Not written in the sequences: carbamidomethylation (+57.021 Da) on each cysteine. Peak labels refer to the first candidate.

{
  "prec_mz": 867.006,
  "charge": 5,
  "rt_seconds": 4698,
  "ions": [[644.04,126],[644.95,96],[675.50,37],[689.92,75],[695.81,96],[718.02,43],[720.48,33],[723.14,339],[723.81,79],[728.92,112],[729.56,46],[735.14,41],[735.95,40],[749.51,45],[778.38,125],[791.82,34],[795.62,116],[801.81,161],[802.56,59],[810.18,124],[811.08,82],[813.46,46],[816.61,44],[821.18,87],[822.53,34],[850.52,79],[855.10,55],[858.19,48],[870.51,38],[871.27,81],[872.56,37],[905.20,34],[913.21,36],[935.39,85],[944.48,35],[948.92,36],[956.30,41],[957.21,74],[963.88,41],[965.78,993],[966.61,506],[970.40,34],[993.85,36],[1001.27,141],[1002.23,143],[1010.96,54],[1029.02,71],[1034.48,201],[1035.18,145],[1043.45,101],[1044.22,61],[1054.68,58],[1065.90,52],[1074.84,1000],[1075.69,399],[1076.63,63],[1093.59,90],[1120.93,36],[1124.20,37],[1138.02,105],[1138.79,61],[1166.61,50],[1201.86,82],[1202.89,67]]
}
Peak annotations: 871.27 (y9); 810.18 (y16²⁺); 965.78 (y19²⁺ +PTI); 1001.27 (y20²⁺ +A); 1074.84 (y21²⁺ +F); 821.18 (b14²⁺); 1201.86 (b21²⁺)
Interpretation: KPSYPTSFHYIFTAVEDTVFAPTISTPMEMAGSGGEGHDR, high
Modified residues: none; Share of listed intensity explained: 34%; Bond coverage: 6 of 39; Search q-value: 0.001; Protein's organism: Trypanosoma brucei; Precursor neutral mass: 4329.994 Da; Residues the ladder does not order: K1-A14, V15-V19, P22-I24, S25-A31, G32-R40

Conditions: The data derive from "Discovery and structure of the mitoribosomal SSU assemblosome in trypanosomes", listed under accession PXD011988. This sample is of Trypanosoma brucei brucei TREU927 origin. Reduction (TCEP), alkylation (iodoacetamide), Lys-C and trypsin digestion, Sep-Pak tC18 cleanup; LC-MS/MS on LTQ Orbitrap Elite, 120,000 resolution MS1, ion trap fragmentation. Experimental condition: strain: TREU927; material: affinity-purified mitoribosomal small subunit assembly intermediate. The enzyme used for digestion was trypsin. These spectra were measured on LTQ Orbitrap Elite. MS2 resolution: low (0.5 m/z tolerance).